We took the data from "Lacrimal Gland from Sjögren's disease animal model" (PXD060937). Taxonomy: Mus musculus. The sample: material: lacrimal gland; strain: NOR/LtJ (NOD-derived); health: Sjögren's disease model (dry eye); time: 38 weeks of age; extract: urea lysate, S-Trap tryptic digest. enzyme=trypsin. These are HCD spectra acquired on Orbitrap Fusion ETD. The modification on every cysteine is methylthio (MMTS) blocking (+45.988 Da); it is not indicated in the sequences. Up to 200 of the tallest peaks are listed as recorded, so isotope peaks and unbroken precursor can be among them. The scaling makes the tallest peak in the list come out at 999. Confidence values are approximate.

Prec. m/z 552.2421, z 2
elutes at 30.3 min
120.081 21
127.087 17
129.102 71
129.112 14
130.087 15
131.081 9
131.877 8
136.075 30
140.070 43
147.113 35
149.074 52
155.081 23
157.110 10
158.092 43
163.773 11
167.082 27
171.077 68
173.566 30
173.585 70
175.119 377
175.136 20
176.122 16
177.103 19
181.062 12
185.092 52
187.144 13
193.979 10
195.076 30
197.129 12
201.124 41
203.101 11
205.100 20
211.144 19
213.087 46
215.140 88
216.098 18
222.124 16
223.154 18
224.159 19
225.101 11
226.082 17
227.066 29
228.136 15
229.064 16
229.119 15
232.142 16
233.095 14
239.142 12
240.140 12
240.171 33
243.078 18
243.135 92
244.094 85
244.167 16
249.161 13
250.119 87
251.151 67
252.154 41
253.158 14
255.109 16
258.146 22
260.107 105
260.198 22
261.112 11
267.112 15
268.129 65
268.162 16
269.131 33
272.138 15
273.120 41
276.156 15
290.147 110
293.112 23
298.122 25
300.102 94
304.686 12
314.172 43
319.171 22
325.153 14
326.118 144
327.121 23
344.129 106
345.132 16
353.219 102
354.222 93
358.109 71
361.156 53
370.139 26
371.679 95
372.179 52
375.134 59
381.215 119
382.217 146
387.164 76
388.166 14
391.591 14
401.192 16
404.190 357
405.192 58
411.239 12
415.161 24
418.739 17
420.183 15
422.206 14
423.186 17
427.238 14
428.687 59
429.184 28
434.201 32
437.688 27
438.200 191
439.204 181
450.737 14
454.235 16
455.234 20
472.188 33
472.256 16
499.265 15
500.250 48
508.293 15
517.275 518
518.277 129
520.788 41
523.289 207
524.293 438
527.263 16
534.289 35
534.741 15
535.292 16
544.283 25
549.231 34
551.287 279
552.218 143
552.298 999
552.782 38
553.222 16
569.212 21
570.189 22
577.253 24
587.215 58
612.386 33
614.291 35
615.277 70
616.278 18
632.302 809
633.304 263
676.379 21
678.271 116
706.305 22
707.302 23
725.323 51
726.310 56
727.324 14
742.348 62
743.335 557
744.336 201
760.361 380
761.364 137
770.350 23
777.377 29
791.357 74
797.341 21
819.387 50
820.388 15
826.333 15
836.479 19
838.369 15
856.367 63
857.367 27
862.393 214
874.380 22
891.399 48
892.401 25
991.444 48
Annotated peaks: {"632.30": "y5", "743.34": "y6-NH3", "517.28": "y4", "760.36": "y6", "175.12": "y1", "404.19": "y3", "633.30": "y5 13C", "744.34": "y6-NH3 13C", "326.12": "b3-H2O", "761.36": "y6 13C", "518.28": "y4 13C", "290.15": "y2", "344.13": "b3", "260.11": "internal-MQ", "371.68": "y6-H2O^2+", "244.09": "internal-QD", "387.16": "y3-NH3", "615.28": "y5-NH3", "742.35": "y6-H2O", "375.13": "internal-MQD", "587.22": "b5", "405.19": "y3 13C", "361.16": "internal-TMQ", "372.18": "y6-H2O^2+ 13C", "185.09": "a2", "891.40": "y7", "500.25": "y4-NH3", "213.09": "b2", "158.09": "y1-NH3", "201.12": "internal-DL-CO", "273.12": "y2-NH3", "614.29": "y5-H2O", "472.19": "b4", "195.08": "b2-H2O", "437.69": "y7-NH3^2+", "892.40": "y7 13C", "327.12": "b3-H2O 13C", "874.38": "y7-NH3", "570.19": "b5-NH3", "205.10": "internal-TM-CO", "216.10": "internal-QD-CO", "616.28": "y5-NH3 13C", "345.13": "b3 13C", "176.12": "y1 13C", "229.12": "internal-DL", "499.27": "y4-H2O", "228.14": "internal-LN", "272.14": "y2-H2O", "388.17": "y3-NH3 13C", "233.10": "internal-TM", "261.11": "internal-MQ 13C", "157.11": "y1-H2O"}
Likeliest peptide: (pyro)-QTMQDLNDR
P(correct): 0.99
Elemental formula: C43H70N14O18S | Matched intensity: 47% | Backbone bonds with an ion: 7 of 8 | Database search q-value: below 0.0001 | Source protein: Keratin, type I cytoskeletal 24 (Krt24, A1L317) | Precursor neutral mass: 1102.470 Da | Order not fixed by the main ion series: Q1-T2